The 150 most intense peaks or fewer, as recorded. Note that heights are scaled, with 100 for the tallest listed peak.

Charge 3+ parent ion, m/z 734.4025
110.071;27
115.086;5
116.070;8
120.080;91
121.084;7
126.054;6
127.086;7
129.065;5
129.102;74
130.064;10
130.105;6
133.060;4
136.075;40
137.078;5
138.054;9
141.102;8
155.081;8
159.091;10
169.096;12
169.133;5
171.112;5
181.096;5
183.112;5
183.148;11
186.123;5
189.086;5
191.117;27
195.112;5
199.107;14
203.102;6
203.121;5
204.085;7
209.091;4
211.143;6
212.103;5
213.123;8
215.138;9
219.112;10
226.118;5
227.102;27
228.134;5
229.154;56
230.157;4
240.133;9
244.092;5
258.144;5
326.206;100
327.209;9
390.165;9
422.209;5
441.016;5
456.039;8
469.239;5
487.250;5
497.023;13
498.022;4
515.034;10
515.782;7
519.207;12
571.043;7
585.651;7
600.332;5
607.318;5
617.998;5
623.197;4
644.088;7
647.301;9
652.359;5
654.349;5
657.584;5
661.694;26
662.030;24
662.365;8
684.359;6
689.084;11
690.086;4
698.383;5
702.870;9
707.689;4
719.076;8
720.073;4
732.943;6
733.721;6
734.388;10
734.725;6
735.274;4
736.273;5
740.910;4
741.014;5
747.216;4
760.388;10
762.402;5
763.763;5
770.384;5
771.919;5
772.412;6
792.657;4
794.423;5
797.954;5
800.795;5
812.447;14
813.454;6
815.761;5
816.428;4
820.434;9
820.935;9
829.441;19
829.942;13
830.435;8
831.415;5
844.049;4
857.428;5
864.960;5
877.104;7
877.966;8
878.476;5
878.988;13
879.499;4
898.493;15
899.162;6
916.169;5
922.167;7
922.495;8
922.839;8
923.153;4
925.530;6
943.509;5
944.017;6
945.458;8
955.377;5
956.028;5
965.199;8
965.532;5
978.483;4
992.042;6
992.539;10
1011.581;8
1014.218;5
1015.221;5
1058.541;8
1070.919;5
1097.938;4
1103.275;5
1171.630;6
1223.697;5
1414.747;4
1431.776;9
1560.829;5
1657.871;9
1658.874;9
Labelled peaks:
m/z 229.154: y2
m/z 326.206: y3
m/z 684.359: y6
m/z 812.447: y7
m/z 925.530: y8
m/z 1223.697: y11
m/z 878.988: y15^2
m/z 943.509: y16^2
m/z 992.042: y17^2
m/z 661.694: y17^3
m/z 219.112: b2
m/z 978.483: b8
m/z 211.143: y2-H2O
m/z 191.117: a2
m/z 390.165: PEY internal
m/z 487.250: KDKD internal
m/z 519.207: PEYE internal
m/z 647.301: PEYEK internal
m/z 760.388: PEYEKI internal
m/z 120.080: immonium F
m/z 136.075: immonium Y
m/z 121.084: immonium F+i
m/z 137.078: immonium Y+i
m/z 230.157: y2+i
m/z 327.209: y3+i
m/z 662.030: y17^3+i
m/z 662.365: y17^3+2i
m/z 813.454: y7+i
m/z 944.017: y16^2+i
m/z 992.539: y17^2+i
Matches:
- FAPEYEKIANILKDKDPPI: highly likely, 90%
Intensity explained: 38%
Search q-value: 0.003

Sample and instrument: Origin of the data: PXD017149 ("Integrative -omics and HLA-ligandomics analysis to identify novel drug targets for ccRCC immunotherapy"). The sample was prepared from Homo sapiens. Conditions of this sample: material: tumor tissue; clinical group: clear cell renal cell carcinoma; extract: HLA class II peptides (Tü39 and L243 immunoprecipitation). Digestion protocol: none (no protease). MS2 spectra: HCD, acquired on LTQ Orbitrap.